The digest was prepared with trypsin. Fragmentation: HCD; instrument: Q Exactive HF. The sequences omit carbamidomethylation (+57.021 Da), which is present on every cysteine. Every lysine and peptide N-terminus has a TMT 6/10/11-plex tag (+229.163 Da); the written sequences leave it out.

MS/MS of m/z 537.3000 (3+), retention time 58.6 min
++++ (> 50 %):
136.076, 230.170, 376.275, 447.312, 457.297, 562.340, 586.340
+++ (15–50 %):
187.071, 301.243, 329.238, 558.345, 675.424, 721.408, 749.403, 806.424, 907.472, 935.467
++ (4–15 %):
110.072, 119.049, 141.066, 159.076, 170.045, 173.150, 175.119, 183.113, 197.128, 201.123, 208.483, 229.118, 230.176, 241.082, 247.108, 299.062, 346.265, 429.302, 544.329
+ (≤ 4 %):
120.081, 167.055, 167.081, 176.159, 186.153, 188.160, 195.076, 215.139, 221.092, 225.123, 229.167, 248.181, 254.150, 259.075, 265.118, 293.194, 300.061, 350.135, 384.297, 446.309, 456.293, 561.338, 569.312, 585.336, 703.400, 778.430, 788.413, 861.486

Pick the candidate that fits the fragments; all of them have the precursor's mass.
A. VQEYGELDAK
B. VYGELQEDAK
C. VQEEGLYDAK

A, namely VQEYGELDAK.

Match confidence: very strong, 99%
Annotation: imm. Y 136.076 | int(GE-CO) 159.076 | int(GE) 187.071 | int(LD-CO) 201.123 | int(YG) 221.092 | int(LD) 229.118 | cleaved tag 230.170 | a1 301.243 | b1 329.238 | int(EYG) 350.135 | y1 376.275 | a2 429.302 | y2 447.312 | b2 457.297 | y3-H2O 544.329 | a3 558.345 | y3 562.340 | b3-NH3 569.312 | b3 586.340 | y4 675.424 | a4 721.408 | b4 749.403 | a5 778.430 | b5-H2O 788.413 | b5 806.424 | y6 861.486 | a6 907.472 | b6 935.467